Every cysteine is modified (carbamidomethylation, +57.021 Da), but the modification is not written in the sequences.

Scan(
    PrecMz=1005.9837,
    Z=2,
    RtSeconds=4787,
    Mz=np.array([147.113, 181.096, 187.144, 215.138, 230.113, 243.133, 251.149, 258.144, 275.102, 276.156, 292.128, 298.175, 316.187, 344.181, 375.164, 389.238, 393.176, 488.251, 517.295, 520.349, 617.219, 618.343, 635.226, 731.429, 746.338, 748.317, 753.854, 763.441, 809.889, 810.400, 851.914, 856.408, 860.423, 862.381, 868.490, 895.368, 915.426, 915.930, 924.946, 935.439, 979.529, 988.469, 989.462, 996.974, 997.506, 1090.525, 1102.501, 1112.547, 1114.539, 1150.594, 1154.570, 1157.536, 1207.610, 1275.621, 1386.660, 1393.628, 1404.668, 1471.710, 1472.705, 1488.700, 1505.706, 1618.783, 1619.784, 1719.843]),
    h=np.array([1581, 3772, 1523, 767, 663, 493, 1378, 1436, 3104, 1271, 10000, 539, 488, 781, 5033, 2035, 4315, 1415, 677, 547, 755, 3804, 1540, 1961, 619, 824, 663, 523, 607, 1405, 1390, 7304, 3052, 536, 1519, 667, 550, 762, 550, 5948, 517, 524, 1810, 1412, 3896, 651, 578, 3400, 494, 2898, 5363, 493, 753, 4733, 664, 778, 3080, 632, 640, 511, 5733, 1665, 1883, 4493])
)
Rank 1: YQTLTEYDEHLTQLEK, probability 0.50; else YQTITEYDEHLTQLEK, probability 0.50
The I/L forms fit the peaks equally well.
Precursor neutral mass: 2009.953 Da
What each peak is under the best match:
| m/z | ion |
|---|---|
| 147.113 | y1 |
| 187.144 | int TL-CO |
| 215.138 | int TL |
| 230.113 | int QT |
| 243.133 | int LE |
| 251.149 | int HL |
| 258.144 | y2-H2O |
| 275.102 | b2-NH3 |
| 276.156 | y2 |
| 292.128 | b2 |
| 298.175 | int TLT-H2O |
| 316.187 | int TLT |
| 344.181 | int LTE |
| 375.164 | b3-H2O |
| 389.238 | y3 |
| 393.176 | b3 |
| 488.251 | b4-H2O |
| 517.295 | y4 |
| 618.343 | y5 |
| 731.429 | y6 |
| 809.889 | y13^2 |
| 851.914 | y14-NH3^2 |
| 860.423 | y14^2 |
| 868.490 | y7 |
| 915.930 | y15-NH3^2 |
| 979.529 | y8-H2O |
| 996.974 | precursor-H2O^2 |
| 1112.547 | y9 |
| 1275.621 | y10 |
| 1386.660 | y11-H2O |
| 1393.628 | b11 |
| 1404.668 | y11 |
| 1488.700 | y12-NH3 |
| 1505.706 | y12 |
| 1618.783 | y13 |
| 1619.784 | y13 iso1 |
| 1719.843 | y14 |

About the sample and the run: Organism of origin: Homo sapiens. Sample details: strain: K562; treatment: none (nuclear proteome); extract: nuclear extract, FASP digest; method: label-free, SAX fractionation; fraction: SAX pH 4. Fragmentation by HCD.